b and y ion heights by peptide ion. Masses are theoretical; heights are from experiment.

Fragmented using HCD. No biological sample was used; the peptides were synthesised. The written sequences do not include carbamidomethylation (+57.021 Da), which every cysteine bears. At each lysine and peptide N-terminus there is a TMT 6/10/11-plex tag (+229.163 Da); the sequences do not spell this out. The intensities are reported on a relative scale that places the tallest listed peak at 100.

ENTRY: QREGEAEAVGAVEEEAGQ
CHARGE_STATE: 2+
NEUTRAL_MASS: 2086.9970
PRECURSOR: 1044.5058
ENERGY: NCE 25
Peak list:
(147.0764,6) (y1);
(204.0979,7) (y2);
(275.1350,7) (y3);
(358.2288,4) (b1);
(404.1776,5) (y4);
(514.3299,3) (b2);
(533.2202,6) (y5);
(600.3145,3) (b9^2);
(628.8253,3) (b10^2);
(643.3725,7) (b3);
(662.2628,10) (y6);
(664.3438,9) (b11^2);
(700.3940,1) (b4);
(713.8781,17) (b12^2);
(761.3312,7) (y7);
(778.3993,32) (b13^2);
(829.4365,12) (b5);
(832.3683,3) (y8);
(842.9206,37) (b14^2);
(889.3898,17) (y9);
(900.4736,4) (b6);
(907.4419,95) (b15^2);
(942.9604,100) (b16^2);
(971.4712,70) (b17^2);
(988.4582,6) (y10);
(1029.5162,17) (b7);
(1059.4952,8) (y11);
(1100.5533,11) (b8);
(1188.5378,2) (y12);
(1199.6218,34) (b9);
(1256.6432,5) (b10);
(1259.5750,4) (y13);
(1327.6804,11) (b11);
(1426.7488,17) (b12);
(1445.6390,3) (y15);
(1555.7914,8) (b13);
(1684.8340,5) (b14);
(1730.7827,2) (y17);
(1813.8766,3) (b15);
(1884.9137,1) (b16);
(1941.9352,2) (b17)
$$$$

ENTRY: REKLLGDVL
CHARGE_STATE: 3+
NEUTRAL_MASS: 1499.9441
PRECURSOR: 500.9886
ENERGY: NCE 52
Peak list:
(132.1019,100) (y1);
(193.6393,29) (b1^2);
(231.1703,33) (y2);
(258.1606,23) (b2^2);
(386.2713,52) (b1);
(436.7896,18) (b3^2);
(493.3316,20) (b4^2);
(493.8260,8) (y7^2);
(515.3139,85) (b2);
(549.8736,9) (b5^2);
(558.3473,18) (y8^2);
(578.3843,13) (b6^2);
(635.8978,12) (b7^2)
$$$$

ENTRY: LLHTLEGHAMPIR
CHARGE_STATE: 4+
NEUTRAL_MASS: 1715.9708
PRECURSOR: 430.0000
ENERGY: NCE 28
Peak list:
(175.1190,14) (y1);
(193.1315,11) (y3^2);
(258.6518,2) (y4^2);
(288.2030,6) (y2);
(297.2023,22) (b3^2);
(343.2543,13) (b1);
(347.7261,14) (b4^2);
(362.6998,9) (y6^2);
(377.5555,46) (b8^3);
(385.2558,100) (y3);
(391.2105,12) (y7^2);
(401.2345,16) (b9^3);
(404.2681,2) (b5^2);
(421.2205,2) (y11^3);
(444.9147,2) (b10^3);
(455.7318,8) (y8^2);
(456.3383,43) (b2);
(468.7894,6) (b6^2);
(497.3002,21) (b7^2);
(512.2739,13) (y9^2);
(516.2963,33) (y4);
(562.7977,25) (y10^2);
(565.8296,32) (b8^2);
(587.3334,35) (y5);
(593.3973,6) (b3);
(601.3481,13) (b9^2);
(666.8684,2) (b10^2);
(694.4449,2) (b4);
(781.4138,5) (y7);
(910.4564,4) (y8);
(936.5716,2) (b6);
(993.5930,5) (b7)
$$$$

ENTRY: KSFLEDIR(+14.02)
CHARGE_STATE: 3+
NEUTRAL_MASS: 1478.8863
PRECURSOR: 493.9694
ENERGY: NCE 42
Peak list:
(189.1346,40) (y1);
(294.2177,4) (b1^2);
(302.2187,100) (y2);
(337.7337,6) (b2^2);
(411.2679,17) (b3^2);
(417.2456,4) (y3);
(467.8099,9) (b4^2);
(532.3312,11) (b5^2);
(546.2882,3) (y4);
(587.4281,1) (b1);
(589.8447,44) (b6^2);
(659.3723,4) (y5);
(806.4407,2) (y6);
(893.4727,4) (y7)
$$$$

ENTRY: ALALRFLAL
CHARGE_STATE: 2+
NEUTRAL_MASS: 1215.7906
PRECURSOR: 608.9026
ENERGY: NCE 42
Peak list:
(132.1019,17) (y1);
(203.1390,27) (y2);
(301.2073,52) (b1);
(316.2231,1) (y3);
(377.7605,72) (b5^2);
(414.2914,43) (b2);
(451.2947,13) (b6^2);
(463.2915,2) (y4);
(485.3285,100) (b3);
(507.8367,14) (b7^2);
(543.3553,10) (b8^2);
(598.4125,34) (b4);
(619.3926,7) (y5);
(732.4767,6) (y6);
(754.5137,1) (b5);
(803.5138,17) (y7);
(901.5821,2) (b6);
(916.5978,15) (y8);
(1014.6661,1) (b7)
$$$$

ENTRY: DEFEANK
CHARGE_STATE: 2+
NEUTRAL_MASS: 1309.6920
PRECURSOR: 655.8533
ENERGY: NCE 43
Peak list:
(345.1971,100) (b1);
(376.2757,74) (y1);
(474.2397,80) (b2);
(490.3187,45) (y2);
(561.3558,42) (y3);
(621.3082,37) (b3);
(690.3984,26) (y4);
(750.3508,74) (b4);
(821.3879,32) (b5);
(837.4668,18) (y5);
(935.4308,16) (b6);
(966.5094,17) (y6)
$$$$

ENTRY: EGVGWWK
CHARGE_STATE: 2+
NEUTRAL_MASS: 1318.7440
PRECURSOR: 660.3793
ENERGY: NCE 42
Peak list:
(359.2128,66) (b1);
(376.2757,100) (y1);
(416.2343,89) (b2);
(515.3027,44) (b3);
(562.3550,67) (y2);
(572.3242,72) (b4);
(748.4344,11) (y3);
(758.4034,31) (b5);
(805.4558,28) (y4);
(904.5242,3) (y5);
(944.4828,6) (b6);
(961.5457,13) (y6)
$$$$